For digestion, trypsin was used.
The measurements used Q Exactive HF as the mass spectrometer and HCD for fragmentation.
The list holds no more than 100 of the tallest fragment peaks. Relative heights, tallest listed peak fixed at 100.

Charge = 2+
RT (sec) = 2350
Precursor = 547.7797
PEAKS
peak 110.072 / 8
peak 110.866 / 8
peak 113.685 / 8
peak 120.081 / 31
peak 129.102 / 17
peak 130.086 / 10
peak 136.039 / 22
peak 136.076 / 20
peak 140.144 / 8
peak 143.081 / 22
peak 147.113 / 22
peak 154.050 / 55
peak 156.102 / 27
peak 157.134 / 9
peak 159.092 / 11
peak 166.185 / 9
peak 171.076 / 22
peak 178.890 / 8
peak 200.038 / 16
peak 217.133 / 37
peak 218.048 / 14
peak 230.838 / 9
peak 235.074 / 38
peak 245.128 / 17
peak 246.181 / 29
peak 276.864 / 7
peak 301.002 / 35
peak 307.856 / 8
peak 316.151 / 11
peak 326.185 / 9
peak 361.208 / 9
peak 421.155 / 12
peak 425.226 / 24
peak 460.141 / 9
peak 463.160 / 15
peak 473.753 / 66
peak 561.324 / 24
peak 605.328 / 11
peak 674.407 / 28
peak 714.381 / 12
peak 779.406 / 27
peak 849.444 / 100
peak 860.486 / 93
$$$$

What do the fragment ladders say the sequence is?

The neutral mass calculated from the precursor m/z 547.7797 and charge 2+ is 1093.545 Da.

From the C-terminus, the y series, with water plus one proton (19.018) as its origin:
y1 147.113: +128.095 = K
y2 246.181: +99.068 = V
y3 361.208: +115.027 = D
y ion 561.324: +200.116 = a gap that could be L/I + S, or T + V
y ion 674.407: +113.083 = L/I
y ion 860.486: +186.079 = W
Last y -> MH+ (whole peptide): 234.07 = a gap that could be C + M, or M(+15.99) + S

b ladder from the N-terminus, baseline proton = 1.007:
b2 235.074: +234.067 = a gap that could be C + M, or M(+15.99) + S
b3 421.155: +186.081 = W

The steps fix (234.067 Da)WL(200.116 Da)DVK, where a mass stands for residues that they leave open. Read L as L or I.

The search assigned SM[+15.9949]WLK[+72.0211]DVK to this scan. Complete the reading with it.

Gap 234.067 -> SM[+15.9949] (234.067)
Gap 200.116 -> K[+72.0211] (200.116)
Peptide mass: 1093.548 Da (calculated).

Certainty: 0.90
Fragment assignments: 147.113 = y(1) | 246.181 = y(2) | 361.208 = y(3) | 561.324 = y(4) | 674.407 = y(5) | 860.486 = y(6) | 235.074 = b(2) | 421.155 = b(3) | 129.102 = y(1)-H2O | 130.086 = y(1)-NH3 | 171.076 = b(2)-CH4SO | 159.092 = imm W